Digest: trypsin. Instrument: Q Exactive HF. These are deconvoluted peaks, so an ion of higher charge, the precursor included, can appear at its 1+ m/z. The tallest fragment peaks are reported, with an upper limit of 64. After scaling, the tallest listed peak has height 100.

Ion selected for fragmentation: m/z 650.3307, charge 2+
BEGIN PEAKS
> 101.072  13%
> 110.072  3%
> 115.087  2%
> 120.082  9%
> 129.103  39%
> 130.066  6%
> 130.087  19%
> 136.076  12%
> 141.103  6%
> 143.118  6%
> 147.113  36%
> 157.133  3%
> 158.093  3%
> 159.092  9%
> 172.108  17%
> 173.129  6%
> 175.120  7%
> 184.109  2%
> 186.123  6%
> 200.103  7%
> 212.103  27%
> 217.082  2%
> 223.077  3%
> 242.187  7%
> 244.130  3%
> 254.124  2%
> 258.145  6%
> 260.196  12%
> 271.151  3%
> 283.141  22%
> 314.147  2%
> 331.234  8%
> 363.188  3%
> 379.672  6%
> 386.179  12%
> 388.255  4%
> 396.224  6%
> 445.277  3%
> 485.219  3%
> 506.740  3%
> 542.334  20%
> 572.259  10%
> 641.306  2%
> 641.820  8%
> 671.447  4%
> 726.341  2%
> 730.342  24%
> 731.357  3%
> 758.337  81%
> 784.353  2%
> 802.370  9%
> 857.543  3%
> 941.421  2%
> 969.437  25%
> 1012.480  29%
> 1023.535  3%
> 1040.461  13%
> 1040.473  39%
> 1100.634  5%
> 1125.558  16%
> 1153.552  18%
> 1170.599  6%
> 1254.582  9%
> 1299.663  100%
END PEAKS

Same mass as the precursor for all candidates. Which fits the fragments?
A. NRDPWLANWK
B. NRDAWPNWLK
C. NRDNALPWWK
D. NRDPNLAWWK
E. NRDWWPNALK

Candidate E. Number of matched b and y ions: 4 for A, 6 for B, 4 for C, 4 for D and 14 for E.

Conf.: 0.99
Assigned peaks:
  147.113 y1+
  260.196 y2+
  331.234 y3+
  445.277 y4+
  542.334 y5+
  271.151 b2+
  386.179 b3+
  572.259 b4+
  758.337 b5+
  379.672 b5++
  969.437 b7+
  485.219 b7++
  1040.473 b8+
  1153.552 b9+
  129.103 y1-H2O+
  130.087 y1-NH3+
  242.187 y2-H2O+
  1012.480 y8-NH3+
  254.124 b2-NH3+
  730.342 a5+
  1125.558 a9+
  641.820 precursor-NH3++
  1299.663 precursor+
  184.109 internal PN-CO
  212.103 internal PN
  283.141 internal PNA
  396.224 internal PNAL
  159.092 imm(W)